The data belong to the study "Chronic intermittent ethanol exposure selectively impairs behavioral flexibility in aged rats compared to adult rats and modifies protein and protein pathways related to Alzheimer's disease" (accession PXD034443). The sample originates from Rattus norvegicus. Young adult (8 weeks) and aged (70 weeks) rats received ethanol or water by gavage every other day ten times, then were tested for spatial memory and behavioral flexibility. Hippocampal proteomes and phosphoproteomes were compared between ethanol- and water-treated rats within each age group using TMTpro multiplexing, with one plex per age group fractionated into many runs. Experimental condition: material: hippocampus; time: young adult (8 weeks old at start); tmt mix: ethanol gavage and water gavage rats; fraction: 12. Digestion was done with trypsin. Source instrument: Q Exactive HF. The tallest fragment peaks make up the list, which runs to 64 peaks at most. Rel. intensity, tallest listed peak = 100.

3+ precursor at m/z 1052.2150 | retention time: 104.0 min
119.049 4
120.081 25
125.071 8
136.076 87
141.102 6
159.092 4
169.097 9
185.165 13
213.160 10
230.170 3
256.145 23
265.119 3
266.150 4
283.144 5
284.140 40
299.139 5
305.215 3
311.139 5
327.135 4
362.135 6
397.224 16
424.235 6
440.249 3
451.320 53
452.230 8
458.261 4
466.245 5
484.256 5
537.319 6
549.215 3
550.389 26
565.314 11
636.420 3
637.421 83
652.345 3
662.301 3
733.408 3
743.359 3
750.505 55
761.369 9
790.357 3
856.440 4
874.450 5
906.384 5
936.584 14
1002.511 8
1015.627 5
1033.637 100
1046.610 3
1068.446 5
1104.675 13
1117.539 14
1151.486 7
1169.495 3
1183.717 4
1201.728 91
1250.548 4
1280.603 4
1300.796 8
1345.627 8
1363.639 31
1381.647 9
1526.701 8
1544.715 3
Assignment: IVSSASTDLQDYTYYFVPAPWLSVK[+304.2071] 0.99
Formula: C143[13C]7H221N29[15N]2O43 | Calculated mass: 3153.6235 Da | Error: -0.1 ppm | From protein: AP-2 complex subunit alpha (Ap2a1, A0A8I6A4J2) | Residues: 271-295 | Organism: Rattus norvegicus | Observed mass: 3153.623 Da | Stretches of unproven order: I1-V2, S3-A5, S6-D8, Y15-F16
Identified fragments:
119.049 4 ?
120.081 25 immonium F
125.071 8 ?
136.076 87 immonium Y
141.102 6 int PA-CO
159.092 4 immonium W
169.097 9 int PA
185.165 13 a2+
213.160 10 b2+
230.170 3 ?
256.145 23 int PW-CO
265.119 3 int YT
266.150 4 int PAP
283.144 5 int YF-CO
284.140 40 int PW
299.139 5 int YY-CO
305.215 3 whole tag
311.139 5 int YF
327.135 4 int YY
362.135 6 ?
397.224 16 int PWL
424.235 6 ?
440.249 3 b5-H2O+
451.320 53 y1+
452.230 8 int PAPW
458.261 4 b5+
466.245 5 ?
484.256 5 int PWLS
537.319 6 ?
549.215 3 ?
550.389 26 y2+
565.314 11 int PAPWL
636.420 3 ?
637.421 83 y3+
652.345 3 int PAPWLS
662.301 3 ?
733.408 3 ?
743.359 3 b8-H2O+
750.505 55 y4+
761.369 9 b8+
790.357 3 ?
856.440 4 b9-H2O+
874.450 5 b9+
906.384 5 ?
936.584 14 y5+
1002.511 8 b10+
1015.627 5 y6-H2O+
1033.637 100 y6+
1046.610 3 ?
1068.446 5 ?
1104.675 13 y7+
1117.539 14 b11+
1151.486 7 ?
1169.495 3 ?
1183.717 4 y8-H2O+
1201.728 91 y8+
1250.548 4 ?
1280.603 4 b12+
1300.796 8 y9+
1345.627 8 ?
1363.639 31 b13-H2O+
1381.647 9 b13+
1526.701 8 b14-H2O+
1544.715 3 b14+